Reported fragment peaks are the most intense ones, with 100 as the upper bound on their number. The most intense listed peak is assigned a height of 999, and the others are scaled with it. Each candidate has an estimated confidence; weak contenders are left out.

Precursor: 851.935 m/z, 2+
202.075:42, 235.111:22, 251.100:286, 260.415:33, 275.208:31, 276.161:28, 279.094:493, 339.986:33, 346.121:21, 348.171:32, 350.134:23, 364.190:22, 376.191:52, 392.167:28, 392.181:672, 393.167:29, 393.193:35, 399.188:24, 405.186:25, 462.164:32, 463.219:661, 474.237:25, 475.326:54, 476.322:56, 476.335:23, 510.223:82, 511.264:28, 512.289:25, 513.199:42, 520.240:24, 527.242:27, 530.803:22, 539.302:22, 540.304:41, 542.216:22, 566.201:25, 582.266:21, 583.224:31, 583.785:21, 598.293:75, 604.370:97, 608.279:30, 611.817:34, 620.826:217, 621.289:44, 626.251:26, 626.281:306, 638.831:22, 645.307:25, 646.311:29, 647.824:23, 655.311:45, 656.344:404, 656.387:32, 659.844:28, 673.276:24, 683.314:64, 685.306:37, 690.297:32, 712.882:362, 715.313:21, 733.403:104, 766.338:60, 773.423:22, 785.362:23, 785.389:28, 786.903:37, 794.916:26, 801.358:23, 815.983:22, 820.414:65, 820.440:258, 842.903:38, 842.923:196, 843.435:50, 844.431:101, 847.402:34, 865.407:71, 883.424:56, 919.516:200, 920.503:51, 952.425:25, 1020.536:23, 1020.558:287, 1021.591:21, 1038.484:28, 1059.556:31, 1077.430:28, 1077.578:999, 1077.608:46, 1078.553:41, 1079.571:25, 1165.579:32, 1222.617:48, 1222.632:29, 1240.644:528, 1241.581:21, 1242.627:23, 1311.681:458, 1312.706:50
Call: DYIAYGTVSEESLKK, confident, 99%
Modifications: none | Formula: C76H119N17O27 | Intensity explained: 76% | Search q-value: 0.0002 | Protein match: Large ribosomal subunit protein uL30 (rpl30, A0ABY6HWQ2) | Location: 77-91 | Protein's organism: Candidatus Lokiarchaeum | Observed mass: 1701.855 Da | Order not fixed by the main ion series: D1-Y2, S12-L13
Annotated peaks: a2 = 251.10, y2 = 275.21, b2 = 279.09, a3 = 364.19, b3 = 392.18, b4 = 463.22, y4 = 475.33, y10(2+) = 539.30, y5 = 604.37, b5-18 = 608.28, y11-18(2+) = 611.82, y11(2+) = 620.83, b5 = 626.28, y12-17(2+) = 647.82, a6 = 655.31, y12(2+) = 656.34, b6 = 683.31, y13(2+) = 712.88, y6 = 733.40, b7-18 = 766.34, y7 = 820.44, parent-18(2+) = 842.92, b8-18 = 865.41, b8 = 883.42, y8 = 919.52, y9 = 1020.56, y10-18 = 1059.56, y10 = 1077.58, y11-18 = 1222.63, y11 = 1240.64, y12 = 1311.68

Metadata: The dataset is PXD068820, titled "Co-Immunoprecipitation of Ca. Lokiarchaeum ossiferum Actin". Source species: Candidatus Lokiarchaeum ossiferum. Proteins were proteolysed with trypsin. Instrument of acquisition: timsTOF HT.